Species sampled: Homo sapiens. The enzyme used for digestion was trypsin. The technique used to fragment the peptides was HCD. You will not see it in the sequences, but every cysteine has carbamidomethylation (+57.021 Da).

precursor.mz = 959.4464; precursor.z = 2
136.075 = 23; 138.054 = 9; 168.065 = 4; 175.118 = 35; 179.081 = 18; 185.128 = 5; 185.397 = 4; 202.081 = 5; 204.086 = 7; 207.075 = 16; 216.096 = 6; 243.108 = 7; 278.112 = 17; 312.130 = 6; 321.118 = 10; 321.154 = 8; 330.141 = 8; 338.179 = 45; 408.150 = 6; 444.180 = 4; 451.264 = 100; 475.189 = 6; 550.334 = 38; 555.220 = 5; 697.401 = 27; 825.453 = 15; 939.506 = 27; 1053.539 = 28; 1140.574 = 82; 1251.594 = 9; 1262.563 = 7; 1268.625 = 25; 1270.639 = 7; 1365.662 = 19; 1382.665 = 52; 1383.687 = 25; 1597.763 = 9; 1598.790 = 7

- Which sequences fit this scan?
  (carb)-YNSQNQSNNQFVLYR (prob. 0.99)

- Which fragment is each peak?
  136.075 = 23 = imm(Y); 138.054 = 9 = n/a; 168.065 = 4 = n/a; 175.118 = 35 = y1; 179.081 = 18 = a1; 185.128 = 5 = n/a; 185.397 = 4 = n/a; 202.081 = 5 = int NS; 204.086 = 7 = n/a; 207.075 = 16 = b1; 216.096 = 6 = int SQ; 243.108 = 7 = int QN; 278.112 = 17 = n/a; 312.130 = 6 = int NSQ-H2O; 321.118 = 10 = b2; 321.154 = 8 = y2-NH3; 330.141 = 8 = int NSQ; 338.179 = 45 = y2; 408.150 = 6 = b3; 444.180 = 4 = int NSQN; 451.264 = 100 = y3; 475.189 = 6 = n/a; 550.334 = 38 = y4; 555.220 = 5 = n/a; 697.401 = 27 = y5; 825.453 = 15 = y6; 939.506 = 27 = y7; 1053.539 = 28 = y8; 1140.574 = 82 = y9; 1251.594 = 9 = y10-NH3; 1262.563 = 7 = n/a; 1268.625 = 25 = y10; 1270.639 = 7 = n/a; 1365.662 = 19 = y11-NH3; 1382.665 = 52 = y11; 1383.687 = 25 = n/a; 1597.763 = 9 = y13; 1598.790 = 7 = n/a

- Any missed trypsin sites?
  Count: 0.

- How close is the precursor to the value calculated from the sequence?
  Theory gives m/z 959.4455; the error is then +0.9 ppm.

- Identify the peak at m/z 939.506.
  Peak at m/z 939.506, assigned y7: the last 7 residues (NQFVLYR), charge 1+.

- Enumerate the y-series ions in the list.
  y1, y2, y3, y4, y5, y6, y7, y8, y9, y10, y11 and y13.